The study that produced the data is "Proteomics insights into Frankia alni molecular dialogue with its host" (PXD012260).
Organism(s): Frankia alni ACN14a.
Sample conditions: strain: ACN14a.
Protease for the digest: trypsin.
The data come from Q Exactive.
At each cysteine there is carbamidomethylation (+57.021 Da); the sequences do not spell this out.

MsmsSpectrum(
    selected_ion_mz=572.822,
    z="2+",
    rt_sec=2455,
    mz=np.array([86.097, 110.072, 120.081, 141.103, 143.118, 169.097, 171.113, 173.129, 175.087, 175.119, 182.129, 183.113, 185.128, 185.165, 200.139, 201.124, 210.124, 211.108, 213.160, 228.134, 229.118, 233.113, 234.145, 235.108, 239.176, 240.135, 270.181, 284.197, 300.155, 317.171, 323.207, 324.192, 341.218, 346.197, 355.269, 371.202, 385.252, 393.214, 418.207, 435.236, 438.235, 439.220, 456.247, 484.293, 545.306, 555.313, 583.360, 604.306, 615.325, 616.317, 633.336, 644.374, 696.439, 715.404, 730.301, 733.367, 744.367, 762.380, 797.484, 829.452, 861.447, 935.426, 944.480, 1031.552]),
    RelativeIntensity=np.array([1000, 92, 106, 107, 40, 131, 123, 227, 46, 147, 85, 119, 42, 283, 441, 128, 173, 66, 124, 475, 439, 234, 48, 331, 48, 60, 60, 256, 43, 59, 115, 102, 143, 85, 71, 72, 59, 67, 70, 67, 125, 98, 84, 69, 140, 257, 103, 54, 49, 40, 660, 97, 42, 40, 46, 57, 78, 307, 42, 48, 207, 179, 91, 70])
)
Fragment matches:
175.119 → y1
435.236 → y3
633.336 → y5
317.171 → y5++
762.380 → y6
861.447 → y7
1031.552 → y9
171.113 → b2
284.197 → b3
418.207 → y3-NH3
615.325 → y5-H2O
744.367 → y6-H2O
143.118 → a2
270.181 → GLV internal
86.097 → immonium L/I
Call: LGLVEPTPYR [99%]
Matched intensity: 34%; Bond coverage: 7 of 9; Protein: Threonine synthase (thrC-like, Q0RB65); Protein positions: 275-284; Precursor neutral mass: 1143.629 Da; Stretches of unproven order: P6-T7, P8-Y9